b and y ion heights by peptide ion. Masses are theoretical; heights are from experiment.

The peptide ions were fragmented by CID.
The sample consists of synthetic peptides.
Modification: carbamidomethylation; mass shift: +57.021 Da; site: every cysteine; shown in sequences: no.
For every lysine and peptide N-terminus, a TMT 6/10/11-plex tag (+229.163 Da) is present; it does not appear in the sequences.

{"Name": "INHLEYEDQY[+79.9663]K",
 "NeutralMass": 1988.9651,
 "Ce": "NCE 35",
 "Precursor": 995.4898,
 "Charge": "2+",
 "peak_list": [[343.254,8.0,"b1"],[376.276,12.0,"y1"],[457.297,15.0,"b2"],[577.752,1.0,"y6++"],[594.356,27.0,"b3"],[619.305,8.0,"y2"],[686.341,2.0,"b9++"],[707.440,25.0,"b4"],[747.364,6.0,"y3"],[767.345,5.0,"y9++"],[807.856,2.0,"b10++"],[824.366,8.0,"y10++"],[836.483,50.0,"b5"],[862.391,27.0,"y4"],[999.546,7.0,"b6"],[1128.589,24.0,"b7"],[1154.497,43.0,"y6"],[1243.616,100.0,"b8"],[1283.539,9.0,"y7"],[1371.674,7.0,"b9"],[1396.624,18.0,"y8"],[1533.682,12.0,"y9"],[1614.704,6.0,"b10"],[1647.725,10.0,"y10"]]}

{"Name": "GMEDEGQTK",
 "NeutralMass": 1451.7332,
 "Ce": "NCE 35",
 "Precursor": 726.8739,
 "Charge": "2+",
 "peak_list": [[287.192,4.0,"b1"],[376.276,16.0,"y1"],[418.232,5.0,"b2"],[453.740,2.0,"y6++"],[477.323,8.0,"y2"],[518.261,1.0,"y7++"],[547.275,14.0,"b3"],[583.782,2.0,"y8++"],[605.382,5.0,"y3"],[662.403,100.0,"y4"],[791.446,60.0,"y5"],[848.366,4.0,"b6"],[906.473,16.0,"y6"],[976.424,12.0,"b7"],[1035.516,6.0,"y7"],[1077.472,7.0,"b8"],[1166.556,3.0,"y8"]]}

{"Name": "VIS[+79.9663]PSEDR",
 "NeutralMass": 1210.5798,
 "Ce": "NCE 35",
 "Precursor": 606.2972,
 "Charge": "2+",
 "peak_list": [[175.119,42.0,"y1"],[290.146,100.0,"y2"],[302.140,4.0,"y5++"],[329.239,34.0,"b1"],[385.639,3.0,"y6++"],[419.188,16.0,"y3"],[442.323,36.0,"b2"],[506.221,16.0,"y4"],[706.374,8.0,"b4"],[770.272,14.0,"y6"],[793.406,2.0,"b5"],[883.356,10.0,"y7"],[922.448,29.0,"b6"],[1037.475,41.0,"b7"]]}

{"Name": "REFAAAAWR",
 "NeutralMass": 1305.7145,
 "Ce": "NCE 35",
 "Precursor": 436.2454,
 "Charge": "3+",
 "peak_list": [[175.119,25.0,"y1"],[193.639,12.0,"b1++"],[252.140,1.0,"y4++"],[258.161,22.0,"b2++"],[287.658,1.0,"y5++"],[323.177,4.0,"y6++"],[331.695,15.0,"b3++"],[361.198,14.0,"y2"],[367.213,20.0,"b4++"],[386.271,4.0,"b1"],[396.711,6.0,"y7++"],[402.732,24.0,"b5++"],[432.235,4.0,"y3"],[438.250,7.0,"b6++"],[461.233,2.0,"y8++"],[473.769,100.0,"b7++"],[503.272,42.0,"y4"],[515.314,2.0,"b2"],[566.809,41.0,"b8++"],[574.310,55.0,"y5"],[645.347,41.0,"y6"],[662.382,6.0,"b3"],[733.419,3.0,"b4"],[792.415,12.0,"y7"],[804.457,5.0,"b5"],[875.494,4.0,"b6"],[921.458,3.0,"y8"],[946.531,16.0,"b7"]]}

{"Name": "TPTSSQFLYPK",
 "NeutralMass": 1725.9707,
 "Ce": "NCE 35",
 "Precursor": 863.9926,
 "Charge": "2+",
 "peak_list": [[331.218,14.0,"b1"],[376.276,13.0,"y1"],[473.328,100.0,"y2"],[529.318,4.0,"b3"],[599.837,1.0,"y8++"],[616.350,15.0,"b4"],[636.392,32.0,"y3"],[650.361,7.0,"y9++"],[698.887,11.0,"y10++"],[703.382,5.0,"b5"],[749.476,18.0,"y4"],[831.441,74.0,"b6"],[896.544,12.0,"y5"],[978.509,18.0,"b7"],[1024.603,4.0,"y6"],[1091.593,40.0,"b8"],[1111.635,4.0,"y7"],[1198.667,5.0,"y8"],[1254.657,69.0,"b9"],[1299.715,2.0,"y9"],[1396.767,39.0,"y10"]]}

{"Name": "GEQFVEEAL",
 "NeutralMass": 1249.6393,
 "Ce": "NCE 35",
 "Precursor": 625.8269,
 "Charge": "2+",
 "peak_list": [[203.139,1.0,"y2"],[332.182,1.0,"y3"],[461.224,5.0,"y4"],[544.293,2.0,"b3"],[560.293,100.0,"y5"],[691.361,2.0,"b4"],[790.430,12.0,"b5"],[919.472,5.0,"b6"],[1048.515,5.0,"b7"],[1119.552,1.0,"b8"]]}

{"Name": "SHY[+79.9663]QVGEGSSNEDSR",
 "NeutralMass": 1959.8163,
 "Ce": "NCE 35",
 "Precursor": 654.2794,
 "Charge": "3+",
 "peak_list": [[262.151,29.0,"y2"],[317.202,2.0,"b1"],[349.149,11.0,"b3++"],[377.178,7.0,"y3"],[413.178,100.0,"b4++"],[426.178,3.0,"y8++"],[454.261,22.0,"b2"],[462.713,60.0,"b5++"],[490.699,2.0,"y9++"],[491.223,35.0,"b6++"],[506.221,5.0,"y4"],[519.210,6.0,"y10++"],[555.745,57.0,"b7++"],[568.744,9.0,"y11++"],[584.255,21.0,"b8++"],[620.263,17.0,"y5"],[627.771,13.0,"b9++"],[632.774,2.0,"y12++"],[671.287,2.0,"b10++"],[697.291,13.0,"b3"],[707.295,23.0,"y6"],[728.309,5.0,"b11++"],[754.288,2.0,"y13++"],[792.830,5.0,"b12++"],[794.328,23.0,"y7"],[825.349,13.0,"b4"],[850.344,65.0,"b13++"],[851.349,85.0,"y8"],[893.860,3.0,"b14++"],[924.418,16.0,"b5"],[980.392,16.0,"y9"],[981.439,11.0,"b6"],[1037.413,54.0,"y10"],[1110.482,4.0,"b7"],[1136.481,10.0,"y11"]]}

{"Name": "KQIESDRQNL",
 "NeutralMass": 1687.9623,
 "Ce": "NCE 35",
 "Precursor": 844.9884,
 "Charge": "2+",
 "peak_list": [[530.305,69.7,"y4"],[580.340,22.7,"b6++"],[587.428,18.2,"b1"],[645.331,4.5,"y5"],[658.390,33.3,"b7++"],[715.487,15.1,"b2"],[722.420,13.6,"b8++"],[732.363,45.5,"y6"],[779.441,100.0,"b9++"],[828.571,30.3,"b3"],[861.406,9.1,"y7"],[957.613,39.4,"b4"],[974.490,9.1,"y8"],[1044.645,3.0,"b5"],[1102.549,13.6,"y9"],[1159.672,87.9,"b6"]]}

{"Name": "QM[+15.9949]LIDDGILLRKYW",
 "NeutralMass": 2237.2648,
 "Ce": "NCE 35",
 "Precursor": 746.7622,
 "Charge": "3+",
 "peak_list": [[639.400,16.0,"y8++"],[696.914,8.0,"y9++"],[725.418,100.0,"y3"],[846.459,3.0,"b5"],[961.486,5.0,"b6"]]}

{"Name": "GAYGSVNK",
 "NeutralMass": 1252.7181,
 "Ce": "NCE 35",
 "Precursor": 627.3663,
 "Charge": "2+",
 "peak_list": [[287.192,31.0,"b1"],[338.713,7.0,"y4++"],[358.229,54.0,"b2"],[367.224,2.0,"y5++"],[376.276,54.0,"y1"],[448.756,18.0,"y6++"],[484.274,11.0,"y7++"],[490.319,58.0,"y2"],[521.292,71.0,"b3"],[578.314,38.0,"b4"],[589.387,54.0,"y3"],[665.346,36.0,"b5"],[676.419,26.0,"y4"],[733.441,92.0,"y5"],[764.414,28.0,"b6"],[878.457,40.0,"b7"],[896.504,100.0,"y6"],[967.541,26.0,"y7"]]}

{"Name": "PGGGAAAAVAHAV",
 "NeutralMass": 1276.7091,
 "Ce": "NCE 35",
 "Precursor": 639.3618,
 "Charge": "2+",
 "peak_list": [[326.182,8.0,"y3"],[327.223,1.0,"b1"],[397.219,5.0,"y4"],[441.266,15.0,"b3"],[496.288,2.0,"y5"],[545.304,85.0,"b11++"],[567.325,7.0,"y6"],[569.324,3.0,"b5"],[580.822,100.0,"b12++"],[711.399,6.0,"b7"],[782.436,17.0,"b8"],[881.504,25.0,"b9"],[951.501,3.0,"y12"],[952.541,59.0,"b10"]]}

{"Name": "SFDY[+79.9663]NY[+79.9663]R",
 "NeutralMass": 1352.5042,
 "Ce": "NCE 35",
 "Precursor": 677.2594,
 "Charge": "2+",
 "peak_list": [[317.202,12.0,"b1"],[418.149,8.0,"y2"],[464.271,12.0,"b2"],[532.192,4.0,"y3"],[579.298,100.0,"b3"],[775.221,85.0,"y4"],[822.327,6.0,"b4"],[890.248,15.0,"y5"],[936.370,13.0,"b5"],[1037.317,14.0,"y6"],[1179.400,14.0,"b6"]]}

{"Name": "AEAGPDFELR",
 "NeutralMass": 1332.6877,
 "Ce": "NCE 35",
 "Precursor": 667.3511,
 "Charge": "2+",
 "peak_list": [[288.203,42.0,"y2"],[301.207,8.0,"b1"],[417.246,1.0,"y3"],[430.250,21.0,"b2"],[452.730,1.0,"y8++"],[501.287,12.0,"b3"],[558.308,12.0,"b4"],[564.314,87.0,"y4"],[655.361,1.0,"b5"],[770.388,100.0,"b6"],[776.394,4.0,"y6"],[833.415,11.0,"y7"],[904.452,20.0,"y8"],[917.457,7.0,"b7"],[1033.495,7.0,"y9"],[1046.499,52.0,"b8"],[1159.583,10.0,"b9"]]}

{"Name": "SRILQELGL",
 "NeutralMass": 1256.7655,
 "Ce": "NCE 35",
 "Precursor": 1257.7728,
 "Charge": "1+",
 "peak_list": [[431.250,16.0,"y4"],[473.303,12.0,"b2"],[559.309,2.0,"y5"],[586.387,5.0,"b3"],[672.393,2.0,"y6"],[699.471,17.0,"b4"],[785.477,8.0,"y7"],[827.530,26.0,"b5"],[941.578,10.0,"y8"],[956.573,100.0,"b6"],[1069.657,18.0,"b7"],[1126.678,38.0,"b8"]]}